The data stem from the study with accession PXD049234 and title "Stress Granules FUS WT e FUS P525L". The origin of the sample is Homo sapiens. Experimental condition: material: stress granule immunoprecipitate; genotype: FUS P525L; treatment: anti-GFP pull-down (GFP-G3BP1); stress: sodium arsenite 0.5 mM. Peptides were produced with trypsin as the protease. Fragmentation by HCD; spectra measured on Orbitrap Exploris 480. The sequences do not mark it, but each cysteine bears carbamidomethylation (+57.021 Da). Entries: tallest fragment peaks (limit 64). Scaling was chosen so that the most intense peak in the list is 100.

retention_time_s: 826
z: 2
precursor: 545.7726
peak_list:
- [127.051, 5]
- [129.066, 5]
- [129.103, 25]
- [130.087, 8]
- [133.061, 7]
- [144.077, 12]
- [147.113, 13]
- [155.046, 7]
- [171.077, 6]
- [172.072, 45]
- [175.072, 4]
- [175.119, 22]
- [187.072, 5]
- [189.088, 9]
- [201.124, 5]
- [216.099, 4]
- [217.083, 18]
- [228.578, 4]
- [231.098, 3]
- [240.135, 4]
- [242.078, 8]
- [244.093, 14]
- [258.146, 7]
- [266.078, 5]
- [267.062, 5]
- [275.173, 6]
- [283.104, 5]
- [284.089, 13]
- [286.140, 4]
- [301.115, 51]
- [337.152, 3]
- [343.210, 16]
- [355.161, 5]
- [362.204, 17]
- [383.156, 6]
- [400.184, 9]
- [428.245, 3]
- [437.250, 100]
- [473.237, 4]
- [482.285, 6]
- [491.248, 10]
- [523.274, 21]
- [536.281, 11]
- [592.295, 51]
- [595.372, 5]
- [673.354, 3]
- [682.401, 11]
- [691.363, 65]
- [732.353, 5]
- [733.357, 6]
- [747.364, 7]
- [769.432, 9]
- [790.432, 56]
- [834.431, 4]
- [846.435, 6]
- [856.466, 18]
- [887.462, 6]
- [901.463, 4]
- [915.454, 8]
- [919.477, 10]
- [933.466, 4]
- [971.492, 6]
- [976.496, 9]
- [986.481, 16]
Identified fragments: 129.10 is y1-18 | 130.09 is y1-17 | 144.08 is a2 | 147.11 is y1 | 155.05 is b2-17 | 172.07 is b2 | 187.07 is GE internal | 189.09 is ES-28 internal | 201.12 is VT internal | 216.10 is SQ internal | 217.08 is ES internal | 231.10 is TE internal | 258.15 is y2-17 | 275.17 is y2 | 283.10 is b3-18 | 284.09 is b3-17 | 286.14 is GEV internal | 301.12 is b3 | 362.20 is y3 | 383.16 is b4-17 | 400.18 is b4 | 473.24 is y4-18 | 491.25 is y4 | 592.30 is y5 | 673.35 is y6-18 | 691.36 is y6 | 790.43 is y7 | 901.46 is y8-18 | 919.48 is y8 | 976.50 is y9
ID: NGEVVTESQK
Estimated probability: 0.99
Competing matches: -
Elemental formula: C44H75N13O19 | Monoisotopic mass: 1089.5302 Da | Cleavages seen: 9 of 9 | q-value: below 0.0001 | Species: Homo sapiens | Neutral mass: 1089.531 Da | Residues the ladder does not order: none